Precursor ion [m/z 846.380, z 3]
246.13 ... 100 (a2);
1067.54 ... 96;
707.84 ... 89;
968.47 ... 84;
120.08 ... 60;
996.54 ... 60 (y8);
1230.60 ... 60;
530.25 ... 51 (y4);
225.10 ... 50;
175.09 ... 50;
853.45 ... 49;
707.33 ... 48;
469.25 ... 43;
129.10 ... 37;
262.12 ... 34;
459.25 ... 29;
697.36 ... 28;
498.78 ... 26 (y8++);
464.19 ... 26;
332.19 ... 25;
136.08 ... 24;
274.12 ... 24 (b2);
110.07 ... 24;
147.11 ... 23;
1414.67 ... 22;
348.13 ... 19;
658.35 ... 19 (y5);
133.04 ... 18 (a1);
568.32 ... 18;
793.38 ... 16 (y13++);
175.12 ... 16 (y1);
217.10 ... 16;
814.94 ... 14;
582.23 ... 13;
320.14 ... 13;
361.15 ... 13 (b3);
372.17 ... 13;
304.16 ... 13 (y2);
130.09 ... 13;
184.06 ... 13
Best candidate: C[Carbamidomethyl]LSDDM[Oxidation]TLSNLC[Carbamidomethyl]DPQLKPEER
Probability: 90%
Chemical formula: C102H169N29O40S3
Matched intensity: 26%
Backbone bonds with an ion: 8 of 20
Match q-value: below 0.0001
Source protein: Thrombospondin type-1 domain-containing protein 4 (THSD4, Q6ZMP0)
Location: 939-959
Organism: Homo sapiens

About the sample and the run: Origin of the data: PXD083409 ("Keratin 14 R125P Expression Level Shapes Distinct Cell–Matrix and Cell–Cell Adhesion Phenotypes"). Origin (species): Homo sapiens. Sample conditions: material: integrin adhesion complexes from keratinocytes; time: 72 h culture; extract: DTBP-crosslinked integrin adhesion complex isolation, in-gel trypsin digestion. Digest: trypsin. The mass spectrometer used for acquisition was Q Exactive HF.